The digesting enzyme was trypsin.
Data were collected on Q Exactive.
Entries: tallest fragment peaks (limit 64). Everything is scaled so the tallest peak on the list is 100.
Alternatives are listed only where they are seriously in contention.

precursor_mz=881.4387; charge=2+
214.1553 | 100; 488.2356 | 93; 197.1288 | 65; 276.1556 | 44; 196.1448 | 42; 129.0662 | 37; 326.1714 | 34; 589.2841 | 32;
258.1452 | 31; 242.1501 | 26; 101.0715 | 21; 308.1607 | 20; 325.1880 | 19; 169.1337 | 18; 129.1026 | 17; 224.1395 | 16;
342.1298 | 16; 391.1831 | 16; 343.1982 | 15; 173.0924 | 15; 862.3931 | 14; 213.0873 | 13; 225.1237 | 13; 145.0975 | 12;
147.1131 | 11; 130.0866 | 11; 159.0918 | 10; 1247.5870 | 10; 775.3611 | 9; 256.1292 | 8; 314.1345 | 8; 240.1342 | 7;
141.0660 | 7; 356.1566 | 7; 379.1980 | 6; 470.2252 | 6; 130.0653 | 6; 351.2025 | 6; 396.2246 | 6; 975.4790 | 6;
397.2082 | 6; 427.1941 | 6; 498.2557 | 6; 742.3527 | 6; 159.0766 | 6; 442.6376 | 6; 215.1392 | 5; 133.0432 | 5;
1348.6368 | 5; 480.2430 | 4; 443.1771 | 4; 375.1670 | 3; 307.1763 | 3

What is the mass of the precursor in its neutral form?
The expression (m/z − 1.00728) × 2 evaluates to 1760.863 Da.

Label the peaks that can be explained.
101.07  a1
129.10  y1-H2O
130.09  y1-NH3
141.07  internal TG-H2O
145.10  internal TA-CO
147.11  y1
159.08  internal TG
159.09  imm W
173.09  internal TA
197.13  internal IT-H2O
213.09  internal PD
214.16  a2
215.14  internal IT
224.14  b2-H2O
225.12  b2-NH3
242.15  b2
258.15  y2-H2O
276.16  y2
314.13  internal TPD
325.19  b3-H2O
326.17  b3-NH3
342.13  internal PDE
343.20  b3
375.17  internal SWT
391.18  y3
396.22  b4-H2O
397.21  b4-NH3
443.18  internal TPDE
470.23  y4-H2O
488.24  y4
498.26  b5-NH3
589.28  y5
775.36  y6
862.39  y7
975.48  y8
1247.59  y12
1348.64  y13

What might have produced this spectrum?
QITATGGGTLSWTPDEK
Match probability: 99%